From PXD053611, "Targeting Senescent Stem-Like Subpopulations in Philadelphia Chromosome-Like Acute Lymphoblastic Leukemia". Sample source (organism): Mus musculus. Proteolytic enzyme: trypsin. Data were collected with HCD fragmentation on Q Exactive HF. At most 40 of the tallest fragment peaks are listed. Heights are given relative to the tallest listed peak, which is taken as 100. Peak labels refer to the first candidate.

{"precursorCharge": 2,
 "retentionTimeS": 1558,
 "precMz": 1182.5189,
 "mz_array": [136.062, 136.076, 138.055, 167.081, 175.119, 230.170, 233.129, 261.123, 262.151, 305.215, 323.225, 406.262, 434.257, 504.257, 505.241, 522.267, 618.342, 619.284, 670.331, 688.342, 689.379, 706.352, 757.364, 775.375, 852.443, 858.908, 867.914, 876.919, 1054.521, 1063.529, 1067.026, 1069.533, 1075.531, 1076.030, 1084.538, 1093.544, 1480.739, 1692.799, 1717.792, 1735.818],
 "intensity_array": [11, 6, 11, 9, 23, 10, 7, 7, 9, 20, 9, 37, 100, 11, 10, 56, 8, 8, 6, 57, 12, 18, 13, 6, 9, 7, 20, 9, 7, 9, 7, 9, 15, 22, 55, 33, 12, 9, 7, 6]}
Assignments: [(175.119, "y1 +R"), (262.151, "y2 +S"), (522.267, "y4 +PY"), (434.257, "b1 +[TMTpro]-E"), (618.342, "b3 +PS"), (689.379, "b4 +A"), (852.443, "b5 +Y"), (504.257, "y4-18"), (505.241, "y4-17"), (688.342, "y6-98"), (1480.739, "b11-98"), (406.262, "a1"), (233.129, "internal PY-28"), (261.123, "internal PY"), (136.076, "imm Y"), (305.215, "whole tag")]
Possible identities:
1. [TMTpro]-EPSAYQSSTRS[Phospho]PS[Phospho]PYSR, weak
2. [TMTpro]-EPSAYQS[Phospho]STRS[Phospho]PSPYSR, very weak
3. [TMTpro]-EPSAYQSS[Phospho]TRS[Phospho]PSPYSR, very weak
4. [TMTpro]-EPSAYQSST[Phospho]RS[Phospho]PSPYSR, very weak
Localization is not certain.
Measured neutral mass: 2363.023 Da